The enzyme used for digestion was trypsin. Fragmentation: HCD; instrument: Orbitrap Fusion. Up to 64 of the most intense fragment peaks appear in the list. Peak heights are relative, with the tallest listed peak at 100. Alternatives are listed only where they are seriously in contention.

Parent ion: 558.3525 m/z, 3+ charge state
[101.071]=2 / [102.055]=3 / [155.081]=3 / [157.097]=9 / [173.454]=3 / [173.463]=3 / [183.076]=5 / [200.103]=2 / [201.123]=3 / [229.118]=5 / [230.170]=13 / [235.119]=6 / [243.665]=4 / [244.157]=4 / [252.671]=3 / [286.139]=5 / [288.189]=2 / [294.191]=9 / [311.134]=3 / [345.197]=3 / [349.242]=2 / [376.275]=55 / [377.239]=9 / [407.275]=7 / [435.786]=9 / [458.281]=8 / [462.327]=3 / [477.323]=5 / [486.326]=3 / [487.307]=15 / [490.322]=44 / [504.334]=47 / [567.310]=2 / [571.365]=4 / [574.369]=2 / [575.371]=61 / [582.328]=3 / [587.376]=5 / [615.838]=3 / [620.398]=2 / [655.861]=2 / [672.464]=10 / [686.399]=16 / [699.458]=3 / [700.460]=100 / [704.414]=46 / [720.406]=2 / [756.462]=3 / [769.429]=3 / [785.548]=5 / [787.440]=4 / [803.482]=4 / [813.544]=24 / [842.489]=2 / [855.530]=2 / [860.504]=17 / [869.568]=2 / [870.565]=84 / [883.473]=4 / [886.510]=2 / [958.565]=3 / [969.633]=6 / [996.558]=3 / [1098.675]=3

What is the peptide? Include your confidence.
[TMT6plex]-FLPLIGVEAQK[TMT6plex] (confidence 99%)

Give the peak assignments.
700.460 is b4+ | 870.565 is b6+ | 575.371 is y3+ | 376.275 is y1+ | 504.334 is y2+ | 704.414 is y4+ | 490.322 is b2+ | 813.544 is b5+ | 860.504 is y6+ | 686.399 is y4-H2O+ | 230.170 is cleaved tag | 672.464 is a4+ | 157.097 is int(GV) | 377.239 is b1+ | 969.633 is b7+ | 785.548 is a5+ | 587.376 is b3+ | 286.139 is int(GVE) | 229.118 is int(VE) | 244.157 is y2-NH3++ | 803.482 is y5+ | 252.671 is y2++ | 102.055 is imm. E | 1098.675 is b8+ | 462.327 is a2+ | 486.326 is y2-H2O+ | 201.123 is int(VE-CO) | 200.103 is int(AQ) | 842.489 is y6-H2O+ | 101.071 is imm. Q | 288.189 is y3++ | 349.242 is a1+

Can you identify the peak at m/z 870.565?
The ion b6+ gives the peak at m/z 870.565; it corresponds to the first 6 residues (FLPLIG), charge 1+.

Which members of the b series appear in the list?
b1, b2, b3, b4, b5, b6, b7 and b8.

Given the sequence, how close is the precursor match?
Compared with the calculated m/z (558.3516), the error amounts to +1.6 ppm.